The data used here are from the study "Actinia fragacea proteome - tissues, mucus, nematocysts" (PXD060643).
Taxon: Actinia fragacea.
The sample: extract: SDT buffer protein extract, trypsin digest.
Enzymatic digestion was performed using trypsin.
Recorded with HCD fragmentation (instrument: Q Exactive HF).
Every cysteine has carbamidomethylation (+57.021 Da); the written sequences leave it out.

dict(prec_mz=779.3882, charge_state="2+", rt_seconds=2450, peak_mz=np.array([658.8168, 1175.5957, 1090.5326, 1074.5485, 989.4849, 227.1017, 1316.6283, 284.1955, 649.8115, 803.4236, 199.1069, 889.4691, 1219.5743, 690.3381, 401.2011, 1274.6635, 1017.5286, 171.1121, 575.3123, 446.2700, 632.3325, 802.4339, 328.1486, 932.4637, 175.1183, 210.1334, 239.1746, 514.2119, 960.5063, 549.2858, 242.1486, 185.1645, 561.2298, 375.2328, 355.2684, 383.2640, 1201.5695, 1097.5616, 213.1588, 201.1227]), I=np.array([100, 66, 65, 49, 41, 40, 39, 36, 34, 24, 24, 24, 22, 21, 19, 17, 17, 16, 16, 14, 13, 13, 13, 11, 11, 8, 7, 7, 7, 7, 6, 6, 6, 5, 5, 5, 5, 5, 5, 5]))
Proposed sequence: AGLPETGEIDEATVR - almost certain
Elemental formula: C65H108N18O26; Calculated monoisotopic mass: 1556.7682 Da; Intensity explained: 65%; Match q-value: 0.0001; Neutral mass: 1556.762 Da; Termini: one end was not made by the enzyme; Stretches of unproven order: A1-L3, T13-V14
Labelled peaks: 171.1121 (internal-GL), 175.1183 (y1), 199.1069 (internal-PE-CO), 201.1227 (internal-TV), 227.1017 (internal-PE), 242.1486 (b3), 328.1486 (internal-PET), 375.2328 (y3), 401.2011 (internal-TGEI), 446.2700 (y4), 514.2119 (internal-PETGE), 575.3123 (y5), 649.8115 (y12-H2O²⁺), 658.8168 (y12²⁺), 690.3381 (y6), 803.4236 (y7), 932.4637 (y8), 989.4849 (y9), 1090.5326 (y10), 1201.5695 (y11-H2O), 1219.5743 (y11), 1316.6283 (y12)